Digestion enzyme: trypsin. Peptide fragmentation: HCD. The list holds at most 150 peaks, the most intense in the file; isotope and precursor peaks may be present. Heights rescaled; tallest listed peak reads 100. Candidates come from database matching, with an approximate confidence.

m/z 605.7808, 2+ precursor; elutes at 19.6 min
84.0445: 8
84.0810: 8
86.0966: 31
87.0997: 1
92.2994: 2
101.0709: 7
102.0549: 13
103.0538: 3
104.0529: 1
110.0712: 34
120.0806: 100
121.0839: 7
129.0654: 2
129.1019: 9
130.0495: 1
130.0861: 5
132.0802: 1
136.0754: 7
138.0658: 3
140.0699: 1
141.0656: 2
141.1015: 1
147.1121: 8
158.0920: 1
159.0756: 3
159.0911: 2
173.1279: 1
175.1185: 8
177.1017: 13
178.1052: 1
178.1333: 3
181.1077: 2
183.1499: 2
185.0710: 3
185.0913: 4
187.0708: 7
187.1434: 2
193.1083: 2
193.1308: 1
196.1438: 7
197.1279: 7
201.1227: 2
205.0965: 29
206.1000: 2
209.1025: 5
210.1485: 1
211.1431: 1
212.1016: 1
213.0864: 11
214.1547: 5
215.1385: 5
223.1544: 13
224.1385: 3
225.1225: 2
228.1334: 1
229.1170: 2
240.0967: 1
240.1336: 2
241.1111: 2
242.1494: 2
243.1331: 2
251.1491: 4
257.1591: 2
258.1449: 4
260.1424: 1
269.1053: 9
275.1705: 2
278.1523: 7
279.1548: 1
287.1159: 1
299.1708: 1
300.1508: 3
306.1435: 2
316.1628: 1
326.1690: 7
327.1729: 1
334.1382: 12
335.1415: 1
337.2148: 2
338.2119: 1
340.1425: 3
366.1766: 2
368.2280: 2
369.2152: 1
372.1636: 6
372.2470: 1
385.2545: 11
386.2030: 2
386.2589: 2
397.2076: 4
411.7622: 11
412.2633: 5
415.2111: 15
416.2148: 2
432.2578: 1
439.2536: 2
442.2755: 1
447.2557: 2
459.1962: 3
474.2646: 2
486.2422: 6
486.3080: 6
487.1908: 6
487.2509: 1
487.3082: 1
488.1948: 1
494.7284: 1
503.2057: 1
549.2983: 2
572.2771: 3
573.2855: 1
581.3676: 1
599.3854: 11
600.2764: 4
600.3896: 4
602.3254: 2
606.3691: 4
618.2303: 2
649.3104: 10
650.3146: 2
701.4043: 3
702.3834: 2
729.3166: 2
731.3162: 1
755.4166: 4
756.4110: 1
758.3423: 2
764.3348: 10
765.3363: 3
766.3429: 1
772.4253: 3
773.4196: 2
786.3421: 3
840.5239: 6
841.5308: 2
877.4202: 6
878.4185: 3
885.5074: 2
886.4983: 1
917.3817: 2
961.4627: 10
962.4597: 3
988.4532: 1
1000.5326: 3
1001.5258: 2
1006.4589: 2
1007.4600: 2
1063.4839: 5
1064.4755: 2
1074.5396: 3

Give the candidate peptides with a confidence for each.
FGELDYAHMK (confident, 99%)

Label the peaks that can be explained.
m/z 147.1121: y1
m/z 278.1523: y2
m/z 415.2111: y3
m/z 486.2422: y4
m/z 649.3104: y5
m/z 764.3348: y6
m/z 877.4202: y7
m/z 1006.4589: y8
m/z 1063.4839: y9
m/z 205.0965: b2
m/z 334.1382: b3
m/z 129.1019: y1-18
m/z 130.0861: y1-17
m/z 260.1424: y2-18
m/z 988.4532: y8-18
m/z 494.7284: y8-18^2+
m/z 177.1017: a2
m/z 306.1435: a3
m/z 159.0756: internal GE-28
m/z 181.1077: internal AH-28
m/z 187.0708: internal GE
m/z 201.1227: internal LD-28
m/z 209.1025: internal AH
m/z 215.1385: internal EL-28
m/z 225.1225: internal EL-18
m/z 229.1170: internal LD
m/z 241.1111: internal HM-28
m/z 243.1331: internal EL
m/z 269.1053: internal HM
m/z 340.1425: internal AHM
m/z 372.1636: internal YAH
m/z 487.1908: internal DYAH
m/z 503.2057: internal YAHM
m/z 84.0445: imm. E-18
m/z 84.0810: imm. K-17
m/z 86.0966: imm. L/I
m/z 102.0549: imm. E
m/z 104.0529: imm. M
m/z 110.0712: imm. H
m/z 120.0806: imm. F
m/z 136.0754: imm. Y
m/z 87.0997: imm. L/I isotope
m/z 121.0839: imm. F isotope
m/z 178.1052: a2 isotope
m/z 206.1000: b2 isotope
m/z 279.1548: y2 isotope
m/z 335.1415: b3 isotope
m/z 416.2148: y3 isotope
m/z 488.1948: internal DYAH isotope
m/z 650.3146: y5 isotope
m/z 765.3363: y6 isotope
m/z 766.3429: y6 2nd isotope
m/z 878.4185: y7 isotope
m/z 1007.4600: y8 isotope
Likely interfering peptide: LPDLAVQAQQK (2+, m/z 605.84): b2 211.1431, y2 275.1705, b3 326.1690, b4 439.2536, y4 474.2646, y5 602.3254, y7 772.4253, y8 885.5074, y9 1000.5326